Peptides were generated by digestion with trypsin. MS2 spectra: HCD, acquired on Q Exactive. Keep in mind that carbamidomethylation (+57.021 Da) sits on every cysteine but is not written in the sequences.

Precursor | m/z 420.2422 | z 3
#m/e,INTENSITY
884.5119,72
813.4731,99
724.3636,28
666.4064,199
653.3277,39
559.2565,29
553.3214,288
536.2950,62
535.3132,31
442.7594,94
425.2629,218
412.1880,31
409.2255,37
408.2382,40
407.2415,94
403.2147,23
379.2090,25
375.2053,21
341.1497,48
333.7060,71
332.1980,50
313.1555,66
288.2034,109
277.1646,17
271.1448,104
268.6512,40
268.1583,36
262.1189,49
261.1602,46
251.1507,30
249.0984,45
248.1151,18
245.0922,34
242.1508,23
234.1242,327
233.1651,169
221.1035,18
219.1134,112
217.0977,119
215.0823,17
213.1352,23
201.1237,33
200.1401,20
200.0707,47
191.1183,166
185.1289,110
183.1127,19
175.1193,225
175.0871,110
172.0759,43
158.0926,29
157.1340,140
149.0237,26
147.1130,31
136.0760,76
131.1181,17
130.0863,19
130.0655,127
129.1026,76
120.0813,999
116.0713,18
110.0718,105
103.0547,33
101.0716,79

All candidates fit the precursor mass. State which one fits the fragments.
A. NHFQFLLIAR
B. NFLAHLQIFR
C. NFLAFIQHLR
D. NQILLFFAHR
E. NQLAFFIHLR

Answer: C

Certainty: almost certain
Assigned peaks:
101.0716	immonium Q
110.0718	immonium H
120.0813	immonium F
157.1340	internal LA-28
158.0926	y1-17
175.1193	y1
185.1289	internal LA
191.1183	internal AF-28
213.1352	y3^2
219.1134	internal AF
233.1651	internal FL-28
234.1242	a2
242.1508	internal IQ
245.0922	b2-17
251.1507	internal HL
261.1602	internal FL
262.1189	b2
268.6512	y4-17^2
277.1646	y4^2
288.2034	y2
332.1980	internal FLA
333.7060	y5^2
375.2053	b3
379.2090	internal IQH
407.2415	y6^2
408.2382	y3-17
425.2629	y3
442.7594	y7^2
535.3132	y4-18
536.2950	y4-17
553.3214	y4
666.4064	y5
813.4731	y6
884.5119	y7